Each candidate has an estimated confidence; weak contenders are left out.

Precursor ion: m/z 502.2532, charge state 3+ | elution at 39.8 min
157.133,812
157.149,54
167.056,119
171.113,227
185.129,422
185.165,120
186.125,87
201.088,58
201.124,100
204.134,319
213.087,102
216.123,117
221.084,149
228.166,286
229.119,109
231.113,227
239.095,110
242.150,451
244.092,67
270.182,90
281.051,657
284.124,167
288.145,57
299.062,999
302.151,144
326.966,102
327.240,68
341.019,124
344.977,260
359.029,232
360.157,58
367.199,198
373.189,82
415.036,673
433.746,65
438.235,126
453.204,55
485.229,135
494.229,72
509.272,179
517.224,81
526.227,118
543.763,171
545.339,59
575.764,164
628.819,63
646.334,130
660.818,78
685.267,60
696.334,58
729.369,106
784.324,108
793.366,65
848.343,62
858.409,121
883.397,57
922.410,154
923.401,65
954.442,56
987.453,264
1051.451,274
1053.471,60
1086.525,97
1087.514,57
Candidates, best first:
1) LAGLVEEM(ox)HAAYGK (confidence 99%)
Mods: oxidation on M8; Intensity explained: 43%; Backbone bonds with an ion: 12 of 13; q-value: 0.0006; Species: Homo sapiens; Precursor neutral mass: 1503.738 Da
Identified fragments:
157.133: a2+
242.150: b3+
185.129: b2+
204.134: y2+
1051.451: y9+
987.453: y9-CH4SO+
367.199: y3+
509.272: y5+
543.763: y10-CH4SO++
575.764: y10++
922.410: y8+
646.334: y6+
438.235: y4+
858.409: y8-CH4SO+
526.227: y9++
729.369: y7-CH4SO+
1086.525: y10-CH4SO+
270.182: internal GLV
186.125: y2-H2O+
517.224: y9-H2O++
660.818: y12++
494.229: y9-CH4SO++
793.366: y7+
628.819: y12-CH4SO++
696.334: y13++

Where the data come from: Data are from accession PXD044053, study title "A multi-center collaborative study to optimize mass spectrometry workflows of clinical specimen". Sample source (organism): Homo sapiens. Cleavage enzyme: trypsin. Fragmentation by HCD.